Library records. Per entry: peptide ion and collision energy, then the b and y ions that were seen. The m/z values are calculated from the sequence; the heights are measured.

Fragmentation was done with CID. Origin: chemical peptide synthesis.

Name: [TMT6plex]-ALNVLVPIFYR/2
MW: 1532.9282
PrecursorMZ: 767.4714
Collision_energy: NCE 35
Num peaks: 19
301.207 25 b1
338.182 3 y2
414.291 22 b2
485.251 5 y3
528.334 41 b3
598.335 2 y4
627.403 45 b4
695.388 65 y5
740.487 61 b5
794.456 24 y6
839.555 100 b6
907.540 44 y7
936.608 2 b7
1006.608 20 y8
1049.692 9 b8
1120.651 37 y9
1196.760 4 b9
1233.735 27 y10
1359.824 6 b10

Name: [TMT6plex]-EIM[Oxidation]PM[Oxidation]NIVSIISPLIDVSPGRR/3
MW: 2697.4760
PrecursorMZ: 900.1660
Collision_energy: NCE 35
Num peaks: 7
336.201 100 y6^2
555.325 17 y10^2
619.332 17 b3
655.383 17 y12^2
863.420 17 b5
1040.583 33 y19^2
1262.689 17 b21^2

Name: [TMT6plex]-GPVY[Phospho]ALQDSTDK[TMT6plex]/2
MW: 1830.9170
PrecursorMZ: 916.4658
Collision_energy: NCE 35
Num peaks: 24
287.192 6 b1
376.276 69 y1
384.244 1 b2
483.313 10 b3
491.303 7 y2
592.350 7 y3
679.382 100 y4
724.847 1 y10^2
726.343 15 b4
773.374 7 y11^2
794.409 24 y5
797.380 16 b5
910.464 2 b6
922.468 3 y6
1035.552 11 y7
1038.522 20 b7
1106.589 14 y8
1153.549 99 b8
1240.581 2 b9
1341.629 1 b10
1349.619 6 y9
1448.687 2 y10
1456.656 62 b11
1545.740 15 y11

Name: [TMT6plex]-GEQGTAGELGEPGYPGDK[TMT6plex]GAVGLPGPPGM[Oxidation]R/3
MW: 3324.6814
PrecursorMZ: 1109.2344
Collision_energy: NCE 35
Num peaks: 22
702.362 6 b5
727.356 24 y7
741.427 53 y13^2
773.399 12 b6
875.977 24 y16^2
897.461 12 y9
959.463 24 b8
1034.546 53 y19^2
1067.567 6 y11
1072.547 24 b9
1129.569 12 b10
1165.587 18 b20^2
1184.120 12 y22^2
1215.121 18 b21^2
1243.632 24 b22^2
1258.611 100 b11
1300.174 41 b23^2
1377.211 6 b25^2
1412.686 6 b13
1575.749 35 b14
1750.947 12 y16
1844.850 47 b17

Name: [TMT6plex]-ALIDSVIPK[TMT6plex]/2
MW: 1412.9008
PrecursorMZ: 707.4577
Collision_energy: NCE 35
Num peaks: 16
301.207 8 b1
376.276 14 y1
414.291 15 b2
473.328 100 y2
527.375 14 b3
586.413 16 y3
642.402 58 b4
685.481 7 y4
729.434 12 b5
772.513 41 y5
828.503 32 b6
887.540 17 y6
941.587 64 b7
1000.624 11 y7
1038.640 2 b8
1113.708 6 y8

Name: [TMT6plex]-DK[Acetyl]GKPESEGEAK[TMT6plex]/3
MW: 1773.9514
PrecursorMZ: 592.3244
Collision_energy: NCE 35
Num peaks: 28
258.155 1 b2^2
286.666 10 b3^2
317.192 1 y4^2
345.197 1 b1
350.713 20 b4^2
376.276 32 y1
399.240 2 b5^2
425.229 4 y6^2
447.313 41 y2
463.761 18 b6^2
489.751 2 y7^2
507.277 16 b7^2
515.303 2 b2
538.277 76 y8^2
572.324 38 b3
576.355 22 y3
600.309 5 b9^2
602.325 1 y9^2
630.835 2 y10^2
633.377 41 y4
664.830 40 b10^2
700.419 100 b4
762.419 8 y5
849.452 12 y6
926.514 3 b6
978.494 1 y7
1013.547 2 b7
1075.547 12 y8